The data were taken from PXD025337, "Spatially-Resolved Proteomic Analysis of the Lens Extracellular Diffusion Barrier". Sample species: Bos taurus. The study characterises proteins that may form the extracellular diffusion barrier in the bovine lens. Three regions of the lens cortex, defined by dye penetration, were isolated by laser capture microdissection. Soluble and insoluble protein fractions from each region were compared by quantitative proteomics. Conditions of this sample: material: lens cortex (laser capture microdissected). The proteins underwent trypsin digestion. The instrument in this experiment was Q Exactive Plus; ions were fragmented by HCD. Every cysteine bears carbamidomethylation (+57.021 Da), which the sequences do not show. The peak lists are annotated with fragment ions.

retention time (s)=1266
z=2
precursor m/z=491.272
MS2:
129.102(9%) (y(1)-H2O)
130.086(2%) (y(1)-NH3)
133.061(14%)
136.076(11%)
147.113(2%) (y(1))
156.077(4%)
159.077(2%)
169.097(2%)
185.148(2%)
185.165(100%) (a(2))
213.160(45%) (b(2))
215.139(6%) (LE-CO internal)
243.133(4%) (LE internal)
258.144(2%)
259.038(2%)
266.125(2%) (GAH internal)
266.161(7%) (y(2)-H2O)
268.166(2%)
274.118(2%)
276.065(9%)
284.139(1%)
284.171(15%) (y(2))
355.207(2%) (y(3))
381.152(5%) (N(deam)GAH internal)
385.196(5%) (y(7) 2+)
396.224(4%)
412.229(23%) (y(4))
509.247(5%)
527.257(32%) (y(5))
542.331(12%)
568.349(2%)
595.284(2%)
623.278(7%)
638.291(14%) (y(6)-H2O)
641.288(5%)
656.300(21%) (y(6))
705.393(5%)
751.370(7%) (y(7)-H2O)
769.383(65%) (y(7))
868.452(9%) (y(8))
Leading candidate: IVLEN(deam)GAHK
Estimated probability: 0.99
Runners-up: none close
PTMs: deamidation on N5
Intensity explained: 79%
Backbone bonds with an ion: 8 of 8
Protein: Zeta-crystallin (CRYZ, O97764)
Residues: 188-196
Taxon: Bos taurus
Order taken from the database: none